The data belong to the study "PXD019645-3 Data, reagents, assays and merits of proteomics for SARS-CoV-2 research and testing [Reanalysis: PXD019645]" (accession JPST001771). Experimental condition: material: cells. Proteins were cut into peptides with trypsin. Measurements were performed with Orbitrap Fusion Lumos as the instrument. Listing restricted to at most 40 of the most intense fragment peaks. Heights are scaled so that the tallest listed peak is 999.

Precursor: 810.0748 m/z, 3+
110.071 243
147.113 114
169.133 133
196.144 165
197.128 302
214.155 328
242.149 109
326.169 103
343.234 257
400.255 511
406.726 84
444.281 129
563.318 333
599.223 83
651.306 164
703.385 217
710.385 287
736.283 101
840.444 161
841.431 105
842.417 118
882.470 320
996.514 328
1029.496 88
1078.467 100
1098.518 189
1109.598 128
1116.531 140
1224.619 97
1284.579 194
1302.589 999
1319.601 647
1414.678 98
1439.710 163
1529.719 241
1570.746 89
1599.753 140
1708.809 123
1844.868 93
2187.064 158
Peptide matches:
- QLTLQHHMGSADLNATFYGPVK (0.99)
PTMs: none
Molecular formula: C108H166N30O32S
Calculated mass: 2427.2005 Da
Cleavages seen: 13 of 21
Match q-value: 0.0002
Precursor neutral mass: 2427.203 Da
Order not shown by the fragments: Q1-L2, T3-Q5, G9-A11, A15-T16, P20-V21
Marked peaks: 147.113 [y1], 343.234 [y3], 400.255 [y4], 563.318 [y5], 710.385 [y6], 882.470 [y8], 996.514 [y9], 1109.598 [y10], 1224.619 [y11], 1439.710 [y14], 1570.746 [y15], 1844.868 [y17], 2187.064 [y20], 242.149 [b2], 1319.601 [b12], 326.169 [b3-NH3], 703.385 [b6-H2O], 840.444 [b7-H2O], 841.431 [b7-NH3], 1029.496 [b9-NH3], 1116.531 [b10-NH3], 1302.589 [b12-NH3], 651.306 [b12-H2O(2+)], 1414.678 [b13-H2O], 1529.719 [b14-NH3], 1599.753 [b15-H2O], 214.155 [a2], 169.133 [PV-CO internal], 197.128 [PV internal], 110.071 [H immonium]